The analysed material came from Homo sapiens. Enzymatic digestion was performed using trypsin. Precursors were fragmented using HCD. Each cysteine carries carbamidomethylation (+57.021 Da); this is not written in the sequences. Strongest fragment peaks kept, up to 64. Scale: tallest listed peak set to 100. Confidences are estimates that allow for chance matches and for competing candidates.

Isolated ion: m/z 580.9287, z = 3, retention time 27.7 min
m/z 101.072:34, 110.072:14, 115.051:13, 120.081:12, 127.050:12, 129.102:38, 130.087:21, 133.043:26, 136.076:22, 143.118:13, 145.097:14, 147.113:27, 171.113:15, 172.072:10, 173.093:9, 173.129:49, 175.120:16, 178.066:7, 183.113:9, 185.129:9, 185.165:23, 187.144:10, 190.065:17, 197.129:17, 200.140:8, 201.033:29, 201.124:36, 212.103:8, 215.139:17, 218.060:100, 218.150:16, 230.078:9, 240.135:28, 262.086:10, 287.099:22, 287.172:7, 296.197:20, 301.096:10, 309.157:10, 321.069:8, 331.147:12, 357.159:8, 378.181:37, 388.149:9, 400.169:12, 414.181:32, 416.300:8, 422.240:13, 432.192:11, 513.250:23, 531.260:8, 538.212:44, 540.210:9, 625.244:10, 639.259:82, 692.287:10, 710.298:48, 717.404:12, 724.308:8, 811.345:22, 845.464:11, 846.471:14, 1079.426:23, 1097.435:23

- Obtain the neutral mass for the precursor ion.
  1739.764 Da, i.e. (m/z − 1.00728) × 3.

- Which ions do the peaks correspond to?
  int(GG) 115.051; y1-H2O 129.102; y1-NH3 130.087; C(cam) immonium 133.043; int(IG-CO) 143.118; int(TA-CO) 145.097; y1 147.113; int(IG) 171.113; int(GGG) 172.072; int(TA) 173.093; int(IT-CO) 187.144; a2 190.065; int(IT-H2O) 197.129; y2-H2O 200.140; y2-NH3 201.124; int(IT) 215.139; b2 218.060; y2 218.150; int(GGD) 230.078; int(TC) 262.086; int(GGGD) 287.099; int(CC) 321.069; b3 331.147; y3 378.181; b4-H2O 414.181; b4 432.192; b5-H2O 513.250; b5 531.260; y4 538.212; y5 639.259; y6-H2O 692.287; y6 710.298; y7 811.345; y11-H2O 1079.426; y11 1097.435

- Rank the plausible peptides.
  GCITVIGGGDTATCCAK
Certainty: secure, 99%